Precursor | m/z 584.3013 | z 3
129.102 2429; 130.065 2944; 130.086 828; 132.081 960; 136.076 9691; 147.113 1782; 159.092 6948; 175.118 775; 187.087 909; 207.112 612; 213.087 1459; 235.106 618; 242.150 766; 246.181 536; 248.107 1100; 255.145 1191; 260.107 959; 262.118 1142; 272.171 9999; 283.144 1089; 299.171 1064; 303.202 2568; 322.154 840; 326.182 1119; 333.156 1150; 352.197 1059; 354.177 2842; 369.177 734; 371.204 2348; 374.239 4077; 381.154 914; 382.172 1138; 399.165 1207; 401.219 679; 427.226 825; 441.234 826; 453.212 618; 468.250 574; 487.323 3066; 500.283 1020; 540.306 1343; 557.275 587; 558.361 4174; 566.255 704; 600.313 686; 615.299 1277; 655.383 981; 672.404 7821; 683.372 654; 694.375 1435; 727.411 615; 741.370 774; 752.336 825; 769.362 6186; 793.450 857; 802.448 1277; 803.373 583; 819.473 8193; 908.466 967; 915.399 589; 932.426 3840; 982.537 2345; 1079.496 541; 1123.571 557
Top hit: KAGNPDWYFNALAGVK (very strong)
Elemental formula: C82H119N21O22 | Cleavages seen: 10 of 15 | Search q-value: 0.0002 | Protein: Major outer membrane protein OmpA (PBR_1963, D8DWD3) | Residues: 211-226 | Organism: Segatella baroniae | Stretches of unproven order: K1-N4, P5-W7
Peak labels: y1 at 147.113, y2 at 246.181, y3 at 303.202, y4 at 374.239, y5 at 487.323, y6 at 558.361, y7 at 672.404, y8 at 819.473, y9 at 982.537, b4 at 371.204, b7 at 769.362, b8 at 932.426, b9 at 1079.496, y1-H2O at 129.102, y1-NH3 at 130.086, y7-NH3 at 655.383, y8-NH3 at 802.448, b4-NH3 at 354.177, b6-NH3 at 566.255, b6-H2O²⁺ at 283.144, b7-NH3 at 752.336, b8-NH3 at 915.399, a7 at 741.370, internal-PD at 213.087, internal-LAG at 242.150, internal-FN at 262.118, internal-NAL at 299.171, internal-FNA at 333.156, internal-PDW at 399.165, imm. Y at 136.076, imm. W at 159.092

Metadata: This sample is of Segatella baroniae B14 origin. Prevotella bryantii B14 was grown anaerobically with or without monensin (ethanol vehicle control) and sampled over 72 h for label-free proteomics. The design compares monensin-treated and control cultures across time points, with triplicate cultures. Sample conditions: strain: B14; material: cells; medium: M2-B. Digest: trypsin. Precursors were fragmented using HCD; instrument: Q Exactive HF.